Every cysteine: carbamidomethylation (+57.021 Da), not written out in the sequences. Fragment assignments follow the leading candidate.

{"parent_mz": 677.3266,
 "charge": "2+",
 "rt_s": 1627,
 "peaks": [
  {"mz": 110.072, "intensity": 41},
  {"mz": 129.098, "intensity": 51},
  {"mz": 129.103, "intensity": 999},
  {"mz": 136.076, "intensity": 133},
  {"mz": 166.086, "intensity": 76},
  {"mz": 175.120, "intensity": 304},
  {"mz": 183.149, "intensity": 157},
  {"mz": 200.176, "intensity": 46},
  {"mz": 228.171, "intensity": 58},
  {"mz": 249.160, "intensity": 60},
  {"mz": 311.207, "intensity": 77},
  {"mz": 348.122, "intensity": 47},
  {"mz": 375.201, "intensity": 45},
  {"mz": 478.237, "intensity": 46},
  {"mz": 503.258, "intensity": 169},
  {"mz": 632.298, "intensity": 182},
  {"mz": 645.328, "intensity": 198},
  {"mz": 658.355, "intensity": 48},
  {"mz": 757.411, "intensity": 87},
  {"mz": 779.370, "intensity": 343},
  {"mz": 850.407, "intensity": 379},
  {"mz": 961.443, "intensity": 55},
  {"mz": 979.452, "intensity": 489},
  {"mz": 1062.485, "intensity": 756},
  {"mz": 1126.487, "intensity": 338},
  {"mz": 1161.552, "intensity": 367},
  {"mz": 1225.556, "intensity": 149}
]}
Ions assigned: 175.120 is y1, 503.258 is y4, 632.298 is y5, 779.370 is y6, 850.407 is y7, 1126.487 is y9, 1225.556 is y10, 228.171 is b2, 979.452 is b8, 1062.485 is y9-CH4SO, 1161.552 is y10-CH4SO, 311.207 is b3-CH4SO, 658.355 is b6-CH4SO, 961.443 is b8-H2O, 200.176 is a2, 645.328 is p-CH4SO²⁺, 348.122 is internal M(ox)EA
Shortlist: {"KVM(ox)EAFEQAER": "99%"}
Formula: C57H92N16O20S | Error: -0.6 ppm | Matched intensity: 70% | Bond coverage: 8 of 10 | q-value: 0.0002 | Protein match: 2-oxoisovalerate dehydrogenase subunit alpha, mitochondrial (BCKDHA, P12694) | Protein's organism: Homo sapiens | Order taken from the database: M3-E4, A9-E10

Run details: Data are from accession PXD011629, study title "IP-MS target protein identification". Sample conditions: material: SDS-PAGE gel band of immunoprecipitate; treatment: immunoprecipitation with monoclonal antibody; extract: antibody pull-down, in-gel digest. Protease: trypsin. The peptide ions were fragmented by HCD.